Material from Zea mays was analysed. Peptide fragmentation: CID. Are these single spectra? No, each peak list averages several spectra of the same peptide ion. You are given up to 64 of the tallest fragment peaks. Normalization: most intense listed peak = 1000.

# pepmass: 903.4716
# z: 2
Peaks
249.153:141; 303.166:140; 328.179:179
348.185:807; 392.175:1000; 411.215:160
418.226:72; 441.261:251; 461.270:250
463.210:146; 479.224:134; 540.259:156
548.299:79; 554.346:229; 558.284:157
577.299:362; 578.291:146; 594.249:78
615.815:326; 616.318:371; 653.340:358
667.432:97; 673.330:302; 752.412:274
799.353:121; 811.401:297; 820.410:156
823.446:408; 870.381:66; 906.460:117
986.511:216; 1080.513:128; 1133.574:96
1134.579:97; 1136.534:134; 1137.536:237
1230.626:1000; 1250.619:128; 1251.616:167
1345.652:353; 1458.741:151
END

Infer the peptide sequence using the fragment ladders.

Precursor m/z = 903.4716, charge = 2+, neutral mass = 1804.929 Da.

y ions in order from the C-terminus, measured from water plus a proton (19.018):
y? 411.215: +392.197 = unidentified residues
y? 540.259: +129.044 = E
y? 653.340: +113.081 = L/I
y? 752.412: +99.072 = V
y? 823.446: +71.034 = A
y? 986.511: +163.065 = Y
y? 1133.574: +147.063 = F
y? 1230.626: +97.052 = P
y? 1345.652: +115.026 = D
y? 1458.741: +113.089 = L/I
Remainder from the last y ion to MH+: 347.19 = unidentified residues

b series (read from the N-terminus; start 1.007, a proton):
b? 348.185: +347.178 = unidentified residues
b? 461.270: +113.085 = L/I
b? 820.410: +359.140 = unidentified residues

What the steps support is [gap 347.178]LDPFYAVLE[gap 392.197]; they leave the rest open. L = Leu or Ile.

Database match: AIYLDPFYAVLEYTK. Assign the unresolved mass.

AIY accounts for the 347.178 gap (calc. 347.185).
YTK accounts for the 392.197 gap (calc. 392.206).
Calculated mass 1804.929 Da; observed 1804.929 Da.

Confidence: 0.99
Identified fragments: 348.185 = b3, 392.175 = YLD internal, 411.215 = y3, 461.270 = b4, 479.224 = PFYA internal, 540.259 = y4, 558.284 = b5-H2O, 578.291 = PFYAV internal, 615.815 = y10 2+, 616.318 = y10 2+ isotope, 653.340 = y5, 752.412 = y6, 811.401 = y13 2+, 820.410 = b7, 823.446 = y7, 986.511 = y8, 1133.574 = y9, 1134.579 = y9 isotope, 1230.626 = y10, 1345.652 = y11, 1458.741 = y12